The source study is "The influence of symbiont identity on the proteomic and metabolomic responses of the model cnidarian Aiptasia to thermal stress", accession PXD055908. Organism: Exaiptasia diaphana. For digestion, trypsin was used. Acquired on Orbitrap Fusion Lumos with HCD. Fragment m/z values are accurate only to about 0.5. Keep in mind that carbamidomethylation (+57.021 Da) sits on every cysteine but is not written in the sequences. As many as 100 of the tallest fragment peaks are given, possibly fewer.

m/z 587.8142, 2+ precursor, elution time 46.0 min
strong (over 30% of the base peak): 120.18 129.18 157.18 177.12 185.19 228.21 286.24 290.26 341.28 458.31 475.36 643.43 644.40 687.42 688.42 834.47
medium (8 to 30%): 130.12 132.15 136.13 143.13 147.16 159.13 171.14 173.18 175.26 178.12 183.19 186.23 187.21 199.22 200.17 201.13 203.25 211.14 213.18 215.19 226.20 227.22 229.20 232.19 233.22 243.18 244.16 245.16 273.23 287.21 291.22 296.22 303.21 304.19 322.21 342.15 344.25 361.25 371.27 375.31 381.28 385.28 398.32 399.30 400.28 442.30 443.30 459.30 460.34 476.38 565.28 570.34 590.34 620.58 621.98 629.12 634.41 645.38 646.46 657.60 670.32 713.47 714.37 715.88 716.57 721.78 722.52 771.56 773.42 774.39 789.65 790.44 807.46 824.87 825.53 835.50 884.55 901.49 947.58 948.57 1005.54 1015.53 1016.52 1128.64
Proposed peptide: LNIFPDGGVSR (99%)
Calculated mass: 1173.6142 Da | Precursor error: -0.3 ppm | Intensity explained: 32% | Cleavages seen: 7 of 10 | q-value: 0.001 | Source protein: Allantoate amidinohydrolase (A0A913YUL6) | Protein positions: 360-370 | Taxon: Exaiptasia diaphana | Measured neutral mass: 1173.614 Da | Order taken from the database: L1-N2, V9-S10
Fragment assignments: y7 687.42, b2 228.21, imm F 120.18, y8 834.47, y7 M+1 688.42, y5 475.36, b3 341.28, y5-NH3 458.31, y1-H2O 157.18, y1 175.26, y8 M+1 835.50, y9 947.58, y3-NH3 or y7^2+ 344.25, y2-NH3 245.16, a2 200.17, y9 M+1 948.57, b2-NH3 211.14, y6 590.34, y3 361.25, y5 M+1 476.38